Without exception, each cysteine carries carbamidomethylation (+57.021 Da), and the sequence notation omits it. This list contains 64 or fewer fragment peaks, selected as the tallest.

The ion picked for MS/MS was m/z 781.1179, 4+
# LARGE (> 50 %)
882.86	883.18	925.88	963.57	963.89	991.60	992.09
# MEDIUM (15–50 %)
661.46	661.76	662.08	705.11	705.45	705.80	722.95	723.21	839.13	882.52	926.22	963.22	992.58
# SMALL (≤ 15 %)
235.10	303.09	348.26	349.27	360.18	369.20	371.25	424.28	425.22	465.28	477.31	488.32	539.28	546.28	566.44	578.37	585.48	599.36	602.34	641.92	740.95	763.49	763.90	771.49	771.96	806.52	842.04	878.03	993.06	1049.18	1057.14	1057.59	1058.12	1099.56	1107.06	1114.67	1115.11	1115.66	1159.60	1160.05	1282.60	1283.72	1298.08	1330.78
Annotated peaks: {"y(13)^2": 771.49, "y(19)^2": 1107.06, "y(23)^3": 882.86, "y(24)^3": 925.88, "y(25)^3": 963.57, "b(2)": 235.10, "b(3)": 348.26, "b(4)": 477.31, "b(6)": 723.21, "b(6)-H2O": 705.11}
Proposed peptide: AYLEMDDADSARELLEEVSREGNPQQR (confidence 90%)
Chemical formula: C128H205N39O50S | Explained intensity: 27% | Bond coverage: 6 of 26 | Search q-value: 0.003 | Protein: Pilus assembly protein FimV (BAE27_00580, A0A1E7YR21) | Position in protein: 783-809 | Taxon: Acidithiobacillus caldus | Measured neutral mass: 3120.442 Da | Residues whose order the peaks leave open: A1-Y2, M5-D6, D7-A8, D9-L14, L15-R27

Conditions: Material from Acidithiobacillus caldus was analysed. Recorded for this sample: material: planktonic cells. Proteolytic enzyme: trypsin. The experiment used LTQ Orbitrap Elite as its mass spectrometer. The fragment scans are low resolution (about ±0.5 m/z).